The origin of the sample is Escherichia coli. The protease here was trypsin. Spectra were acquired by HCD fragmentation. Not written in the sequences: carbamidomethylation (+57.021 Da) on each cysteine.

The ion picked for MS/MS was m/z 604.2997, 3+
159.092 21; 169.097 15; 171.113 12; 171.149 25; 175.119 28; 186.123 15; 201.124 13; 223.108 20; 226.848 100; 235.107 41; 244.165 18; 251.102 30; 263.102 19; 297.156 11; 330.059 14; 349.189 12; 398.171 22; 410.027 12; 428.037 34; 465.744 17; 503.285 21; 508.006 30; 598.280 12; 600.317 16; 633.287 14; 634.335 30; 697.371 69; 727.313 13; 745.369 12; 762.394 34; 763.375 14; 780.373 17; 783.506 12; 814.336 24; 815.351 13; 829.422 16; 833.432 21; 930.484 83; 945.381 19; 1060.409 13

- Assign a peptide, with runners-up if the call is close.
  #1 GKFDANFTPAQMQSLR (confidence 99%)

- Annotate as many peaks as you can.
  b2-NH3: 169.097
y1: 175.119
b2: 186.123
PAQ internal: 297.156
y8 2+: 465.744
y5: 634.335
y6-NH3: 745.369
y6: 762.394
b7: 780.373
y7: 833.432
y8: 930.484

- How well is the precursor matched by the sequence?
  A theoretical m/z of 604.3017 puts the error at -3.3 ppm.

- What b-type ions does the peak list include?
  b2 and b7.